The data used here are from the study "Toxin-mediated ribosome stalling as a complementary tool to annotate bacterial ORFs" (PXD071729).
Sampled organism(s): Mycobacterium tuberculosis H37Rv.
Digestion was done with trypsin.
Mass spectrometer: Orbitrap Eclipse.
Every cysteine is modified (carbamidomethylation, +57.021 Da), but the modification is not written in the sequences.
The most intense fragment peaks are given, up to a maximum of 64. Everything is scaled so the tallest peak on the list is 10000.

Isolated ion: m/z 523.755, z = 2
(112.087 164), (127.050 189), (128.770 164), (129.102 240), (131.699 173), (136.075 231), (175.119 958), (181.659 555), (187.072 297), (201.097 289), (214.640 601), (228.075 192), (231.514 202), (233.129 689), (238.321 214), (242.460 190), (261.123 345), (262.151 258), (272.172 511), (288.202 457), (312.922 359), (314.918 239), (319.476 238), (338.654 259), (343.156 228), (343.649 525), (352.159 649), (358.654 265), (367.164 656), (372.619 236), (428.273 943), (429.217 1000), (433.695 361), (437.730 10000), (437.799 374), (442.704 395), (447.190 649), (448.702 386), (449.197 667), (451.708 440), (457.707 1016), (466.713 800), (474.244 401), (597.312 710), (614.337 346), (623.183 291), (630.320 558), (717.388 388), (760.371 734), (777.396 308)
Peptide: GDPYADRPR (99%)
Share of listed intensity explained: 57%
Bonds covered: 6 of 8
Source protein: OXPP cycle protein OpcA (opcA, O06813)
Residues: 69-77
Taxon: Mycobacterium tuberculosis
Order taken from the database: G1-D2, A5-D6
Fragment assignments: 175.119 [y1 +R], 272.172 [y2 +P], 428.273 [y3 +R], 614.337 [y5 +AD], 777.396 [y6 +Y], 437.730 [y7(2+) +P], 597.312 [y5-NH3], 760.371 [y6-NH3], 429.217 [y7-NH3(2+)], 187.072 [internal AD], 233.129 [internal PY-CO], 261.123 [internal PY], 447.190 [internal DPYA], 112.087 [imm R-NH3], 136.075 [imm Y]